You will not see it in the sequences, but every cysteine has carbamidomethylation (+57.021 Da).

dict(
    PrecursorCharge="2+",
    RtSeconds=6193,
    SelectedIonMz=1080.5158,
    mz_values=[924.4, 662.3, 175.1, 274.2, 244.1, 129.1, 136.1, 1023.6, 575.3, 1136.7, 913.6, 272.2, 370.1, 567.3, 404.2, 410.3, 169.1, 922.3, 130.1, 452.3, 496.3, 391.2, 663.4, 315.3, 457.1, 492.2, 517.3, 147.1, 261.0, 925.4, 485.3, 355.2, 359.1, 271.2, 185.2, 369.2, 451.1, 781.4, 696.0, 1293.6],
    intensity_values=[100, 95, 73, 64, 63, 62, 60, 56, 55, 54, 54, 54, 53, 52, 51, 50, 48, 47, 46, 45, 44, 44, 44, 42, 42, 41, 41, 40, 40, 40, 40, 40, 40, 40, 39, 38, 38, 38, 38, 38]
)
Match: ADSGGSVFFGVIVGANDYAEGK
Confidence in the match: fairly high, 90%
Chemical formula: C96H142N24O33
Calculated monoisotopic mass: 2159.0171 Da
Precursor error: -0.0 ppm
Intensity explained: 36%
Cleavages seen: 8 of 21
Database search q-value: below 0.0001
From protein: Extracellular solute-binding protein, family protein 5, putative (MSMEG_0643, A0QQ65)
Position in protein: 138-159
Species: Mycolicibacterium smegmatis
Residues whose order the peaks leave open: A1-S3, G4-V11, A15-D17, A19-G21
Fragment assignments:
- 129.1: y1-18
- 136.1: Y immonium
- 147.1: y1
- 169.1: b2-18
- 274.2: b3
- 370.1: b5-18
- 404.2: y4
- 457.1: b6-18
- 567.3: y5
- 924.4: y9
- 1023.6: y10
- 1136.7: y11
- 1293.6: b14

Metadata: The sample originates from Mycolicibacterium smegmatis. Conditions of this sample: material: whole cells; medium: Middlebrook 7H9; time: mid-exponential phase (OD600 0.8); genotype: wild type. Digestion: trypsin. Spectra from Orbitrap Fusion. MS2 resolution: low (0.5 m/z tolerance).